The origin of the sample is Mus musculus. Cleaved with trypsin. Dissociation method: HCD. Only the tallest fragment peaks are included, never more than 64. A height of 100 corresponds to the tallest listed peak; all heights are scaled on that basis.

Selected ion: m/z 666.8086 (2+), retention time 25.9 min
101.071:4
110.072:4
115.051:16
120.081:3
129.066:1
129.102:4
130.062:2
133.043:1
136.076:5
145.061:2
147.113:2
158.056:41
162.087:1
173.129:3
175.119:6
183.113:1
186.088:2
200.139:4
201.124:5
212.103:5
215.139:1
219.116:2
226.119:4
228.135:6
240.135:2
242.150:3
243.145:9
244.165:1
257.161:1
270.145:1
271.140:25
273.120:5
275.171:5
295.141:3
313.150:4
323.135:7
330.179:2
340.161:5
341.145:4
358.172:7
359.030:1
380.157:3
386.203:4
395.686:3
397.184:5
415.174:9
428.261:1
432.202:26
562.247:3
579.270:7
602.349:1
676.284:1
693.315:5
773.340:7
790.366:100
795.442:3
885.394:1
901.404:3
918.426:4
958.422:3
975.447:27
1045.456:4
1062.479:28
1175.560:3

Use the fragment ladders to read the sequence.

Precursor record: m/z 666.8086 | charge 2+ | neutral mass 1331.603 Da.

The y-ion series, read from the C-terminus, with a start of 19.018 (water plus a proton):
y1 175.119: +156.101 = R
y3 432.202: +257.083 = a gap that fits C(+57.02) + P, or E + Q (order open)
y4 579.270: +147.068 = F
y5 693.315: +114.045 = N
y6 790.366: +97.051 = P
y7 918.426: +128.060 = Q
y8 975.447: +57.021 = G
y9 1062.479: +87.032 = S
y10 1175.560: +113.081 = L/I
What remains between the final y ion and the whole peptide (MH+)? 157.05 = N with the terminal +43.01

Reading from the N-terminal end, the b series starts at a proton (1.007):
b1 158.056: +157.049 = N with the terminal +43.01
b2 271.140: +113.084 = L/I
b3 358.172: +87.032 = S

What the steps support is (+43.01)-NLSGQPNF[gap 257.083]R; they leave the rest open. Any L could be I.

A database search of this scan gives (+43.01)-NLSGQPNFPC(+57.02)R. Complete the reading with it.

The gap of 257.083 is PC(+57.02), calculated 257.083.
Its calculated mass is 1331.604 Da, and the precursor gives 1331.603.

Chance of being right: 90%
Fragment assignments: 175.119 y1 +R, 432.202 y3 +PC(+57.02), 579.270 y4 +F, 693.315 y5 +N, 790.366 y6 +P, 395.686 y6++, 918.426 y7 +Q, 975.447 y8 +G, 1062.479 y9 +S, 1175.560 y10 +L, 158.056 b1 +(+43.01)-N, 271.140 b2 +L, 358.172 b3 +S, 415.174 y3-NH3, 562.247 y4-NH3, 676.284 y5-NH3, 773.340 y6-NH3, 958.422 y8-NH3, 1045.456 y9-NH3, 340.161 b3-H2O, 341.145 b3-NH3, 397.184 b4-H2O, 130.062 a1, 243.145 a2, 330.179 a3, 145.061 SG internal, 173.129 LS-CO internal, 183.113 LS-H2O internal, 186.088 GQ internal, 201.124 LS internal, 212.103 PN internal, 226.119 QP internal, 273.120 SGQ internal, 386.203 LSGQ internal, 101.071 imm Q, 120.081 imm F, 133.043 imm C(cam)